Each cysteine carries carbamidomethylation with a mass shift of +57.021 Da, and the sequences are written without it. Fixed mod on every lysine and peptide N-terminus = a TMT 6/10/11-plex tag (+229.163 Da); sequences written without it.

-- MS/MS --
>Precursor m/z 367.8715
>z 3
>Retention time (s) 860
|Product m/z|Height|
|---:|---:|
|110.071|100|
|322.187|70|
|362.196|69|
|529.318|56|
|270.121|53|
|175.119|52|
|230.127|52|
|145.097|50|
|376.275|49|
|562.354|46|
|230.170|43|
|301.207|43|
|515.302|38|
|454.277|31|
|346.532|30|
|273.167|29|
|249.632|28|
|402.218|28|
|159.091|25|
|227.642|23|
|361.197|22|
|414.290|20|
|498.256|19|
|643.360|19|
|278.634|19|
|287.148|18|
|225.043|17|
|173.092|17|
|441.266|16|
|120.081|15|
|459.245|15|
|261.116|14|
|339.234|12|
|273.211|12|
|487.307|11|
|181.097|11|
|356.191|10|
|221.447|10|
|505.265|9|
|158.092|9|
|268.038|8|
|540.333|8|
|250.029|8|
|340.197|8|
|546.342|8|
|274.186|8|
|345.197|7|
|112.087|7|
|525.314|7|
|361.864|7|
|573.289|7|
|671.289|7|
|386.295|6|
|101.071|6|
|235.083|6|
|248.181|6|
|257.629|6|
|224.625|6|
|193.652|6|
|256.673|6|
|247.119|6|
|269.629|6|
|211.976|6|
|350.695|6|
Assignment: AIDNHFR [near certain]
Modified residues: only the fixed ones
Calculated monoisotopic mass: 1100.5930 Da
Precursor mass error: -0.3 ppm
Cleavages seen: 6 of 6
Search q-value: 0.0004
Protein's organism: Oceanidesulfovibrio marinus
Precursor neutral mass: 1100.593 Da
Residues the ladder does not order: none
Assigned peaks: 175.119 = y1 | 322.187 = y2 | 459.245 = y3 | 230.127 = y3^2 | 573.289 = y4 | 287.148 = y4^2 | 301.207 = b1 | 414.290 = b2 | 529.318 = b3 | 643.360 = b4 | 158.092 = y1-NH3 | 278.634 = y4-NH3^2 | 671.289 = y5-NH3 | 273.211 = a1 | 386.295 = a2 | 361.864 = parent-H2O^3 | 362.196 = parent-NH3^3 | 110.071 = imm. H | 112.087 = imm. R-NH3 | 120.081 = imm. F | 230.170 = whole tag

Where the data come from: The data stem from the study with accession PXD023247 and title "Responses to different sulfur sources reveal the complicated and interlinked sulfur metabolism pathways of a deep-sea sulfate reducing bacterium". This sample is of Oceanidesulfovibrio marinus origin. Sample details: run type: fraction series; strain: CS1; material: cells. Enzymatic digestion was performed using trypsin. Instrument and fragmentation method: Q Exactive Plus, HCD.